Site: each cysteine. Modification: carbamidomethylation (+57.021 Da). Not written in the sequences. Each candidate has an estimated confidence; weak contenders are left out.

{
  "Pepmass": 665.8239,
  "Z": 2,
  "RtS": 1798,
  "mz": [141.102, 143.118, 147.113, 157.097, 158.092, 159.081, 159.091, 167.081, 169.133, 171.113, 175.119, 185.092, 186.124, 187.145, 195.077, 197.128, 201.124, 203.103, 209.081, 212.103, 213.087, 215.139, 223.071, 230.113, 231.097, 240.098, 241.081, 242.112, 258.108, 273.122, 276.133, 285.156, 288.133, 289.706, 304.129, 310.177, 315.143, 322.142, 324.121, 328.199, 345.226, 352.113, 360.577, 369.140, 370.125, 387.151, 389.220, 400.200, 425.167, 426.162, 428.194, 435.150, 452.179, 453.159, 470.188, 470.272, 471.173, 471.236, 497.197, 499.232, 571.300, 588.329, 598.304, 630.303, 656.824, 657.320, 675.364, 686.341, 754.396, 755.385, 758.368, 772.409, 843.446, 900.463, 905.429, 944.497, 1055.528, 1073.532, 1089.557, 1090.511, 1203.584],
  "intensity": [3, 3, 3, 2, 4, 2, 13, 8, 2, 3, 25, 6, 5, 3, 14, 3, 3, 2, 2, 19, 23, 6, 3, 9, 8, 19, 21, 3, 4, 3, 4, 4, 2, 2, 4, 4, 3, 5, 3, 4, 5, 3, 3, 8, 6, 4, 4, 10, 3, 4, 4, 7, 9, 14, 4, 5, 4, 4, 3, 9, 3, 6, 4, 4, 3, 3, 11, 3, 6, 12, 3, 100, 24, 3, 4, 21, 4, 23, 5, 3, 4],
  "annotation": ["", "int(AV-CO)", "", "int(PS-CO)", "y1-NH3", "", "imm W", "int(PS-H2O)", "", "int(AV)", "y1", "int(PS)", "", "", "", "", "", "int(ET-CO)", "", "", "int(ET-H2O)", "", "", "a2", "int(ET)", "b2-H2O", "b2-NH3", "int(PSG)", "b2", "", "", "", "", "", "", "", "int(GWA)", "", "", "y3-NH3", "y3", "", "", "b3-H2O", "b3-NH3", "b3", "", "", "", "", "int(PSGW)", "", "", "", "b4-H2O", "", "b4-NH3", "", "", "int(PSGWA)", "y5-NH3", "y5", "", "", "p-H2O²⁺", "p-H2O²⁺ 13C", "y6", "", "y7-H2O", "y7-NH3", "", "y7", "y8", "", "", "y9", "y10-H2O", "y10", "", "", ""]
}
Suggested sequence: QEETAPSGWAVR
Estimated confidence: 99%
Runners-up: none
Modified residues: none
Formula: C57H87N17O20
Monoisotopic mass: 1329.6313 Da
Explained intensity: 68%
Cleavages seen: 8 of 11
Measured neutral mass: 1329.633 Da
Cleavage: one end was not made by the enzyme
Residues the ladder does not order: Q1-E2, G8-W9, A10-V11

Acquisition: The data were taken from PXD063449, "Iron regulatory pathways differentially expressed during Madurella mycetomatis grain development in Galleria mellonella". Sample from Madurella mycetomatis. Conditions of this sample: strain: MM55; material: mycelia; treatment: iron limitation; time: 7 days; medium: iron-deplete yeast nitrogen base with glucose and glutamine, pH 6.5; extract: SDS lysate, FASP tryptic digest. Proteolysis: trypsin. Data were collected with HCD fragmentation on Q Exactive.